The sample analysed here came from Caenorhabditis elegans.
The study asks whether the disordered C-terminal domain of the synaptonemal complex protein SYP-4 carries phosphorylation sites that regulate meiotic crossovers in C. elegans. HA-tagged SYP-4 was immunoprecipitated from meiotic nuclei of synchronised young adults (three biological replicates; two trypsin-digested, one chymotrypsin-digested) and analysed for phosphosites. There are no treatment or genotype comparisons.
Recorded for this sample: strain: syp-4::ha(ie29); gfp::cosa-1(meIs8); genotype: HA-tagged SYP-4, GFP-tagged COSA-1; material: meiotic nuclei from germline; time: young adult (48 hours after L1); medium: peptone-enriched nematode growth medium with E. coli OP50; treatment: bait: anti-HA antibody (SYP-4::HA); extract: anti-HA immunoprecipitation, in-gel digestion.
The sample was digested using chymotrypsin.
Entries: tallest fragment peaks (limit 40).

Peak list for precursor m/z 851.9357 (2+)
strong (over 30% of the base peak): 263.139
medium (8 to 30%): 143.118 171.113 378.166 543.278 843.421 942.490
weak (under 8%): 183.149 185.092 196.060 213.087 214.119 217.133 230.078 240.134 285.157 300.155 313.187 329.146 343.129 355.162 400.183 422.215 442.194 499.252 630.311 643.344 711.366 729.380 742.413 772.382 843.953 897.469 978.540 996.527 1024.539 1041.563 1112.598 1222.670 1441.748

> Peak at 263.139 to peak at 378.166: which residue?
It works out to 115.027, which fits aspartate (D) (residue mass 115.027).

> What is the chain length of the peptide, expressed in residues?
Number of residues: 16.

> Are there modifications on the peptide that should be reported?
No, none to report.

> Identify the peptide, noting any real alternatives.
AVEKDSVNVVAVNDPF (confidence 99%)

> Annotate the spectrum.
143.12	a2
171.11	b2
185.09	int(DP-CO)
213.09	int(DP)
214.12	int(VN)
230.08	int(ND)
263.14	y2
285.16	int(AVN)
300.16	b3
313.19	int(VNV)
329.15	int(VND)
378.17	y3
400.18	int(AVND)
422.22	b8++
543.28	b5
630.31	b6
711.37	b7-H2O
729.38	b7
843.42	b8
942.49	b9
1024.54	b10-NH3
1041.56	b10
1112.60	b11

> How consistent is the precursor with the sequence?
The computed m/z is 851.9360; the error is therefore -0.3 ppm.